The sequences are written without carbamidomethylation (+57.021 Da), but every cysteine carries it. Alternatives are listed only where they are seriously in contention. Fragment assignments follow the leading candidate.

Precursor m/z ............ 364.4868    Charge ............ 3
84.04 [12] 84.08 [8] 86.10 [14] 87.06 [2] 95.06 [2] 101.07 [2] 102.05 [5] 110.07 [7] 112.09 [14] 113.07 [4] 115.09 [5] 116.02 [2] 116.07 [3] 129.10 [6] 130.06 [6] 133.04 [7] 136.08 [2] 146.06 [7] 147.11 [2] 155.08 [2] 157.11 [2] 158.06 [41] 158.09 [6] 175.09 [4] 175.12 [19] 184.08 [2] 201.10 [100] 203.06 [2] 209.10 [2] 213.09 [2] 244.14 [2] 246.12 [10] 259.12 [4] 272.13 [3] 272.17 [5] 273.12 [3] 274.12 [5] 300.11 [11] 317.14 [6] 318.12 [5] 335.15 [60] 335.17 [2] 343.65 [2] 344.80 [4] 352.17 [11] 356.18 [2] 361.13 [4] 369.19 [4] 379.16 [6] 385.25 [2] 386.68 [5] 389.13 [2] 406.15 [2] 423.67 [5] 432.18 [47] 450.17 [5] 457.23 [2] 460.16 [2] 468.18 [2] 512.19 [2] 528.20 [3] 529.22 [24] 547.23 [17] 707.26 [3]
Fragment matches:
m/z 112.09: imm R-NH3
m/z 133.04: imm C(cam)
m/z 157.11: y1-H2O
m/z 158.09: y1-NH3
m/z 175.12: y1
m/z 201.10: a1
m/z 213.09: internal PD
m/z 273.12: b3^2+
m/z 274.12: y4^2+
m/z 317.14: y2-H2O
m/z 318.12: y2-NH3
m/z 335.15: y2
m/z 343.65: y5-NH3^2+
m/z 352.17: y5^2+
m/z 361.13: a2
m/z 369.19: internal RPD
m/z 379.16: b5^2+
m/z 389.13: b2
m/z 423.67: y6-NH3^2+
m/z 432.18: y6^2+
m/z 450.17: y3
m/z 528.20: b3-NH3
m/z 529.22: y4-H2O
m/z 547.23: y4
Potential peptides:
- (ac)-WCRPDCR - probable
Bonds covered: 6 of 6 | Observed mass: 1090.439 Da

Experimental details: Species: Mus musculus. Recorded for this sample: genotype: wild type; treatment: anti-MCCA antibody pull-down. Digest: trypsin. The instrument was Q Exactive, and the fragmentation method was HCD.